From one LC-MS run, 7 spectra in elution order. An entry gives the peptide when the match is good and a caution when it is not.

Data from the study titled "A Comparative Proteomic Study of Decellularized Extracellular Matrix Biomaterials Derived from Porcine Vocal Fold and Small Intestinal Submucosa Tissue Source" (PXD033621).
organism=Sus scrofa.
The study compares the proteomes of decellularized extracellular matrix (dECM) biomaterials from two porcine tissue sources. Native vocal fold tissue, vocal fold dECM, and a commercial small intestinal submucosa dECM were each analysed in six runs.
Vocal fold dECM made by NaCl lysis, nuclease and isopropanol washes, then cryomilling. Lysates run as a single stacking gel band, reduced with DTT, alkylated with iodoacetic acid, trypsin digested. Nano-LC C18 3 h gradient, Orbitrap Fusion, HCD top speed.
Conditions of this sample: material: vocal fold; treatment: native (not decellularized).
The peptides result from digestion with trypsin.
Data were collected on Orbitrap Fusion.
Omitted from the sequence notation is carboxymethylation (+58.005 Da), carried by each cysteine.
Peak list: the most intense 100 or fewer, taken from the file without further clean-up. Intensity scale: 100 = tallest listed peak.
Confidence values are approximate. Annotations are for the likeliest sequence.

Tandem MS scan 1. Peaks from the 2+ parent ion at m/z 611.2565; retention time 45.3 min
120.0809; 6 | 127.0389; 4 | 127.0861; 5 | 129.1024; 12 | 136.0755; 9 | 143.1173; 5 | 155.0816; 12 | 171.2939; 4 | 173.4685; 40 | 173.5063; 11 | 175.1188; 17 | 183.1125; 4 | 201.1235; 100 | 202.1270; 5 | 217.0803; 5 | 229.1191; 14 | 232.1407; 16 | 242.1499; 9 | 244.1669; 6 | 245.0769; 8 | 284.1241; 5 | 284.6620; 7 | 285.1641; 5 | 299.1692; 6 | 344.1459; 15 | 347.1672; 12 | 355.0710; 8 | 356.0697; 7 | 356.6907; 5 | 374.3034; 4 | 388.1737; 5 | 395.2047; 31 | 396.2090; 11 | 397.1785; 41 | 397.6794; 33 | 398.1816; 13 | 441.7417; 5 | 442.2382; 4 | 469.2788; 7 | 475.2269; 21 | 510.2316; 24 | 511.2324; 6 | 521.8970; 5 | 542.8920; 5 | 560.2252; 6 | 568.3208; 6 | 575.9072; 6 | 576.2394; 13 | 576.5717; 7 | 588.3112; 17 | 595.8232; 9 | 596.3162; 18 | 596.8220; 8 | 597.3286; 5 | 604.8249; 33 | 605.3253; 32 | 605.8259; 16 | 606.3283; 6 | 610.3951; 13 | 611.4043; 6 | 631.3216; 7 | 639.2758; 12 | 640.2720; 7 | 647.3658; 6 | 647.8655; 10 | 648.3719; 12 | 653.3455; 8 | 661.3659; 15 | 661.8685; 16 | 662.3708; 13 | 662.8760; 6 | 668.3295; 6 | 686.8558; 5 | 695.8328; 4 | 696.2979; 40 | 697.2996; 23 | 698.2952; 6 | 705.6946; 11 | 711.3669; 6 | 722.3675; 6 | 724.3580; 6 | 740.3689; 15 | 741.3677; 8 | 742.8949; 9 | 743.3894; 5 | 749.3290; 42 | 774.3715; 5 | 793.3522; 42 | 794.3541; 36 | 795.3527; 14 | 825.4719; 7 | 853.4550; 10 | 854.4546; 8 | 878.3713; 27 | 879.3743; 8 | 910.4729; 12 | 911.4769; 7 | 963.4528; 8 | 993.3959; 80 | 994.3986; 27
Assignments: -
Top candidate: no reliable match

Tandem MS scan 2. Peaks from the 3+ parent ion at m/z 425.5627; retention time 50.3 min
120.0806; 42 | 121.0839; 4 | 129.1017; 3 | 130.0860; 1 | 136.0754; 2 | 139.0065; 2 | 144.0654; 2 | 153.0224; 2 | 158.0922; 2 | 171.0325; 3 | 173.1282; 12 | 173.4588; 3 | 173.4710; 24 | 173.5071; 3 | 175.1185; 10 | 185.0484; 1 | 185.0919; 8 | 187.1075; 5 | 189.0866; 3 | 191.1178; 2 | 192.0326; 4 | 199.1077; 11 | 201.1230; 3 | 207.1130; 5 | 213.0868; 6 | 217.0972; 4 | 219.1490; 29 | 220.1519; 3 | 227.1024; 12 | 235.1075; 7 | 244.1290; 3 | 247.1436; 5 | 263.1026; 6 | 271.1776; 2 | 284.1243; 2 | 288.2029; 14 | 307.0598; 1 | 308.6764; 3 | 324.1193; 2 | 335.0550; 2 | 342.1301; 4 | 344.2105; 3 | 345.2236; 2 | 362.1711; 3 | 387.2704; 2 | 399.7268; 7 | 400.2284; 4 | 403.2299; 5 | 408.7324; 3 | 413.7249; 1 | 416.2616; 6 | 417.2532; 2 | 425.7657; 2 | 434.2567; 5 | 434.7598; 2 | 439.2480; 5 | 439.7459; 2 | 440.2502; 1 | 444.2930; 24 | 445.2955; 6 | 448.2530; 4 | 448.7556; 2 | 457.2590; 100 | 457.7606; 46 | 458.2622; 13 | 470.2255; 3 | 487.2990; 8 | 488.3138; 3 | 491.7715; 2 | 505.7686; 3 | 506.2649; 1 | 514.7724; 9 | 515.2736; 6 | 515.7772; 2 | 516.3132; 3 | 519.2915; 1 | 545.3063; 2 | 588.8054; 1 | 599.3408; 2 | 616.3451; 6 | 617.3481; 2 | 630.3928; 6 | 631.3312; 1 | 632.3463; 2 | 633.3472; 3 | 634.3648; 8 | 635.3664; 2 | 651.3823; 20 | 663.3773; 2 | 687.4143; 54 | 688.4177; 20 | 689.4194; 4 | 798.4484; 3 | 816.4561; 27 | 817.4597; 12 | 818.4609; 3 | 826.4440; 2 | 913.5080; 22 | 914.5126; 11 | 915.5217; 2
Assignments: -
Top candidate: unassigned

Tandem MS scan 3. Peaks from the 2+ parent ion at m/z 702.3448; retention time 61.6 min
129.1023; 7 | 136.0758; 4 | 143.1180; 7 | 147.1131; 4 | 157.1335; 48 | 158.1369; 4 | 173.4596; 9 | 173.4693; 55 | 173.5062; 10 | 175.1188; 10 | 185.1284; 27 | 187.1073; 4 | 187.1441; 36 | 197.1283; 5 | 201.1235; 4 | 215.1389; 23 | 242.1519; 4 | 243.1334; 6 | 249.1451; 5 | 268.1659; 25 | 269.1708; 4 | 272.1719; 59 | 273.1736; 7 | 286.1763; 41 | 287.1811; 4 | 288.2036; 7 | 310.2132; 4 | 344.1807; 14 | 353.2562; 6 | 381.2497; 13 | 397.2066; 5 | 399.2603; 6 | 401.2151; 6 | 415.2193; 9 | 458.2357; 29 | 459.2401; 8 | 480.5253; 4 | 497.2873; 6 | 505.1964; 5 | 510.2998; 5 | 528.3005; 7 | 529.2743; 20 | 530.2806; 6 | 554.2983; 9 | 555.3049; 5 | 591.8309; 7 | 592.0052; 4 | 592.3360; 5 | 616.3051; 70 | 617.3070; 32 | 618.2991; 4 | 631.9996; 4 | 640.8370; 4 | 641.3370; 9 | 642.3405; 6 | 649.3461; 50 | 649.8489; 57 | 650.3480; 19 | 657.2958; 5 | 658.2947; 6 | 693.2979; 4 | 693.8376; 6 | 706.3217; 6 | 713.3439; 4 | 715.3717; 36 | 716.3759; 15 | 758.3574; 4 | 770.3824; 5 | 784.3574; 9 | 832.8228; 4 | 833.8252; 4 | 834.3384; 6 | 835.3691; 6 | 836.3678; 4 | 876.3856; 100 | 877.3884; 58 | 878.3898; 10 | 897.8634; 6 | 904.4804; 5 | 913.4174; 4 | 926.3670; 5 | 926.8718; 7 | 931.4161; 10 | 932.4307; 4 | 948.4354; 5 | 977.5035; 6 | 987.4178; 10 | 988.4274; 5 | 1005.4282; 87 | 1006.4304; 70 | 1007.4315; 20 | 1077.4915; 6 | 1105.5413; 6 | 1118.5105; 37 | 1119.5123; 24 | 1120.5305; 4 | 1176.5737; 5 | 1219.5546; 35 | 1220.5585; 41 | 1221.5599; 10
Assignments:
y1 +R 175.1188
y2 +P 272.1719
y3 +E 401.2151
y4 +G 458.2357
y5 +A 529.2743
y6 +S 616.3051
y7 +V 715.3717
y8 +C 876.3856
y9 +E 1005.4282
y10 +L 1118.5105
y11 +T 1219.5546
b2 +AI 185.1284
b3 +T 286.1763
b4 +L 399.2603
b5 +E 528.3005
y9-H2O 987.4178
b3-H2O 268.1659
b4-H2O 381.2497
b7-H2O 770.3824
a2 157.1335
precursor-NH3 2+ 693.8376
int. VS 187.1073
int. IT-CO 187.1441
int. IT-H2O 197.1283
int. IT 215.1389
int. LE 243.1334
int. TLE 344.1807
int. TLEC 505.1964
a2 iso1 158.1369
b3-H2O iso1 269.1708
y2 iso1 273.1736
b3 iso1 287.1811
y4 iso1 459.2401
y5 iso1 530.2806
y6 iso1 617.3070
y7 iso1 716.3759
y8 iso1 877.3884
y8 iso2 878.3898
y9-H2O iso1 988.4274
y9 iso1 1006.4304
y9 iso2 1007.4315
y10 iso1 1119.5123
y11 iso1 1220.5585
y11 iso2 1221.5599
Top candidate: AITLECVSAGEPR, 99%

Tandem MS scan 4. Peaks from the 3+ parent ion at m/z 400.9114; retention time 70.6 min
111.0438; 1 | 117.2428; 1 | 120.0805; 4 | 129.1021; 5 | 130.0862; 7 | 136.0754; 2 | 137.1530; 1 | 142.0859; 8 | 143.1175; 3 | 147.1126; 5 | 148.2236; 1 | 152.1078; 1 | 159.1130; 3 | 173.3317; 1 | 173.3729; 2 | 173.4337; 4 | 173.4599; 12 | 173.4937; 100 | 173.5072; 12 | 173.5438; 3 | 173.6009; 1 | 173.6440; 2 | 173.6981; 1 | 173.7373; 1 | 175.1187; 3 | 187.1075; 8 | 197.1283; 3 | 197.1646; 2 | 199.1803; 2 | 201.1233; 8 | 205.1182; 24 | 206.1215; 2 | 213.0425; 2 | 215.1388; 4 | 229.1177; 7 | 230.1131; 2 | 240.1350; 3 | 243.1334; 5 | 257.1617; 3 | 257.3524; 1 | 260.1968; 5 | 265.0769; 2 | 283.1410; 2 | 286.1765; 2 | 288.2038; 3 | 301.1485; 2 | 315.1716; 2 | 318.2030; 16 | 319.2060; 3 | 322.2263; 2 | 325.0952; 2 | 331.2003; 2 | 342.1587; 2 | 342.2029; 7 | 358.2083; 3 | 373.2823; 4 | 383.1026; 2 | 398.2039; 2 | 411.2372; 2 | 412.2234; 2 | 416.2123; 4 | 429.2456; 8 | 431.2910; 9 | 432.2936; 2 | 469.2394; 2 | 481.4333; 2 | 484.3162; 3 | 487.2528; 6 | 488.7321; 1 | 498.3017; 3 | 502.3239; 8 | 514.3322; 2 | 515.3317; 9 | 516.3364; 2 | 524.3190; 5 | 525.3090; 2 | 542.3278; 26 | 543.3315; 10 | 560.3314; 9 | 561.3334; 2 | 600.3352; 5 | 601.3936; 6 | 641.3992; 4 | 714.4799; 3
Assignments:
y1 +K 147.1126
y2 +I 260.1968
y3 +L 373.2823
y6 +EIV 714.4799
b5 487.2528
y1-H2O 129.1021
y1-NH3 130.0862
b4-H2O 412.2234
b5-H2O 469.2394
Top candidate: KDVSGEIVLIK, 35%; else KDVSGIEVLIK, 10%

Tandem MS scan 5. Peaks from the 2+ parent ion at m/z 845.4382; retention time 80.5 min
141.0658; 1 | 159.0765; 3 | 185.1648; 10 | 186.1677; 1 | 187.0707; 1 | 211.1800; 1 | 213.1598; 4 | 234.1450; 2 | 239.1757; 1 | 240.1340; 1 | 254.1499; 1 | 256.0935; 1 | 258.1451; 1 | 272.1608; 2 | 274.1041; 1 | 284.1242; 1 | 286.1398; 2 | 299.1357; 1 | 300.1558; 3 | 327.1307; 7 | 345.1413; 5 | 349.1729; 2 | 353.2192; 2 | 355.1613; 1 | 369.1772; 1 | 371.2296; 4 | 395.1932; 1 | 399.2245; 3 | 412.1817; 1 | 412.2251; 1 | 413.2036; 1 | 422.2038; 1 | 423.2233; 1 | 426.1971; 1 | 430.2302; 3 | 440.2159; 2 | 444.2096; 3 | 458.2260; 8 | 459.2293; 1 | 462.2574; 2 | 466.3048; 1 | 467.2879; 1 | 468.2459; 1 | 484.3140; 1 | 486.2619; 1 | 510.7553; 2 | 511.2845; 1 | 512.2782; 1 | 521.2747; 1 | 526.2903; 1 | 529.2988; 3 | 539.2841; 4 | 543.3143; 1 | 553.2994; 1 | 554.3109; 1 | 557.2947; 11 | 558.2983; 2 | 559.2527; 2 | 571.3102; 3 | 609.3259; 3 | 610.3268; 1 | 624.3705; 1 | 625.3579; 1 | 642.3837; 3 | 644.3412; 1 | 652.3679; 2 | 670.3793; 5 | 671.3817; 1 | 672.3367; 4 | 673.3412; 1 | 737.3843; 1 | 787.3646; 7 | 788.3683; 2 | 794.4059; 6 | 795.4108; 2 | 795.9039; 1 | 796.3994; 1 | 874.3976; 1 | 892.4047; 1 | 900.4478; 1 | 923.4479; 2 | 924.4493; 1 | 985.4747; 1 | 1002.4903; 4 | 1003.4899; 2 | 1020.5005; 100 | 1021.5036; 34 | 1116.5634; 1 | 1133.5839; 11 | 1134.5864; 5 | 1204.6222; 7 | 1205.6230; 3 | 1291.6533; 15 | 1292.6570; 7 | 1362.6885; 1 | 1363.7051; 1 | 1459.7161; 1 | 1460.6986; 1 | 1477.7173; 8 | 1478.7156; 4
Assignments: -
Top candidate: none found

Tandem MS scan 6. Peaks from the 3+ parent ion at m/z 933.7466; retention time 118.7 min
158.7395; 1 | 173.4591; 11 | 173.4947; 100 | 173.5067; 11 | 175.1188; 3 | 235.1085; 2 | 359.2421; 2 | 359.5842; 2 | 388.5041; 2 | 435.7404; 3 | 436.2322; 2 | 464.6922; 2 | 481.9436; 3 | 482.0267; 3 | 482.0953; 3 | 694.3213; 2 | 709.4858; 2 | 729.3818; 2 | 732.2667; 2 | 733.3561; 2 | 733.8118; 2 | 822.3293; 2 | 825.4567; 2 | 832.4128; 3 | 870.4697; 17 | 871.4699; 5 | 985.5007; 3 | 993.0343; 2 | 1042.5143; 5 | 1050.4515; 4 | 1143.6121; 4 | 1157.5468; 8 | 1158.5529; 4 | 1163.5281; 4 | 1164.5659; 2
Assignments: -
Top candidate: no confident match

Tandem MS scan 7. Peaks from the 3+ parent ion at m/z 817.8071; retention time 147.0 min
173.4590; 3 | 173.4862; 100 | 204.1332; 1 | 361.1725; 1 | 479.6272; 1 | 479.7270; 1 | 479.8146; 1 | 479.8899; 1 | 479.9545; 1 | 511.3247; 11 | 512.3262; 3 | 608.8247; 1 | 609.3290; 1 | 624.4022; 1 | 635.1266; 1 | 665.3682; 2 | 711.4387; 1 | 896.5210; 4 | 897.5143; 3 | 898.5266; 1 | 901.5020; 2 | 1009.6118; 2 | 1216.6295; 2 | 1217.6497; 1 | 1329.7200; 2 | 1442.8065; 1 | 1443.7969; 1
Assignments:
y2 +GK 204.1332
y5 +PPL 511.3247
y6 +L 624.4022
y7 +S 711.4387
y9 +GQ 896.5210
y10 +L 1009.6118
b9 901.5020
b12 +VTD 1216.6295
b12 2+ 608.8247
b13 +L 1329.7200
b13 2+ 665.3682
b14 +L 1442.8065
y5 iso1 512.3262
b12 2+ iso1 609.3290
Top candidate: KSSGLDLSLVTDLLLGQSLPPLGK, 90%